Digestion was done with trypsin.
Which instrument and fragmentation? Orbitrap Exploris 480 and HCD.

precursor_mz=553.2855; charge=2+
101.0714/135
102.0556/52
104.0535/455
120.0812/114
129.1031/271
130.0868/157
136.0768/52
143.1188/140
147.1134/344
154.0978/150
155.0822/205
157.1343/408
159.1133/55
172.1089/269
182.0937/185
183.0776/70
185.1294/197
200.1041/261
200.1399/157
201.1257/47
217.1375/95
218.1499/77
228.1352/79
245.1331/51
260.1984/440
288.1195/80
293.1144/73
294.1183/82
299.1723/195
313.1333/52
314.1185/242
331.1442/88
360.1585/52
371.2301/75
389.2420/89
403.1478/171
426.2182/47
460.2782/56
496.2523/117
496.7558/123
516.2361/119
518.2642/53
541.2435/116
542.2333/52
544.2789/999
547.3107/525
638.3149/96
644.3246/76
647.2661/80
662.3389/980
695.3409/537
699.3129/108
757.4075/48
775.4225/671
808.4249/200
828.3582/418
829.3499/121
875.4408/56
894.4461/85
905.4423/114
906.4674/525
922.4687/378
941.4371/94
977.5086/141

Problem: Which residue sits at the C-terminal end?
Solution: K (lysine).

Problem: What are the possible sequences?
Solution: QAMLDSAEIK
Conf.: confident

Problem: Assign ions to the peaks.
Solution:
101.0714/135 a1
102.0556/52 imm E
104.0535/455 imm M
120.0812/114 ?
129.1031/271 y1-H2O
130.0868/157 y1-NH3
136.0768/52 ?
143.1188/140 ?
147.1134/344 y1
154.0978/150 ?
155.0822/205 ?
157.1343/408 ?
159.1133/55 ?
172.1089/269 a2
182.0937/185 b2-H2O
183.0776/70 b2-NH3
185.1294/197 ?
200.1041/261 b2
200.1399/157 ?
201.1257/47 ?
217.1375/95 internal ML-CO
218.1499/77 ?
228.1352/79 ?
245.1331/51 internal ML
260.1984/440 y2
288.1195/80 internal SAE
293.1144/73 ?
294.1183/82 ?
299.1723/195 ?
313.1333/52 b3-H2O
314.1185/242 b3-NH3
331.1442/88 b3
360.1585/52 internal MLD
371.2301/75 y3-H2O
389.2420/89 y3
403.1478/171 internal DSAE
426.2182/47 b4-H2O
460.2782/56 y4
496.2523/117 ?
496.7558/123 ?
516.2361/119 ?
518.2642/53 ?
541.2435/116 b5-H2O
542.2333/52 b5-NH3
544.2789/999 parent-H2O²⁺
547.3107/525 y5
638.3149/96 ?
644.3246/76 y6-H2O
647.2661/80 ?
662.3389/980 y6
695.3409/537 ?
699.3129/108 b7-H2O
757.4075/48 y7-H2O
775.4225/671 y7
808.4249/200 ?
828.3582/418 b8-H2O
829.3499/121 b8-NH3
875.4408/56 ?
894.4461/85 ?
905.4423/114 ?
906.4674/525 y8
922.4687/378 ?
941.4371/94 b9-H2O
977.5086/141 y9
Likely interfering peptide: ALNLGYQEAK [z=2] - b2 at 185.1294, y2 at 218.1499, b3 at 299.1723, y5 at 638.3149, y6 at 695.3409, y7 at 808.4249, y8 at 922.4687